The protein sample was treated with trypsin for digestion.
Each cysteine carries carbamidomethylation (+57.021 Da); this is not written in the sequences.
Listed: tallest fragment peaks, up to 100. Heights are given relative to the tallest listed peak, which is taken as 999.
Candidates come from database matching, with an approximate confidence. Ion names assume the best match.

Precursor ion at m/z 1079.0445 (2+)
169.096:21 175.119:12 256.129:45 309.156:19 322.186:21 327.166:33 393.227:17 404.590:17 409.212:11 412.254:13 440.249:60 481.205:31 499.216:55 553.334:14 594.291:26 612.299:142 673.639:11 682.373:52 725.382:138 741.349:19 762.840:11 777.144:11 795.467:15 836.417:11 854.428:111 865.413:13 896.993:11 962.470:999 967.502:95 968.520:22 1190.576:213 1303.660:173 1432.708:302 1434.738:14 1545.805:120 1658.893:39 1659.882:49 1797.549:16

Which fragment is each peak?
mz,ion
169.096,PA internal
175.119,y1
256.129,PAS internal
322.186,y2
327.166,PASA internal
393.227,y3
440.249,PASAL internal
481.205,b6-H2O
499.216,b6
553.334,PASALL internal
594.291,b7-H2O
612.299,b7
725.382,b8
836.417,b9-H2O
854.428,b9
865.413,y7
962.470,y8
967.502,b10
1190.576,y10
1303.660,y11
1432.708,y12
1545.805,y13
1658.893,y14
1659.882,y14 13C

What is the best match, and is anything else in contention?
GDPASALLEILDPEQNTAFR, confident, 99%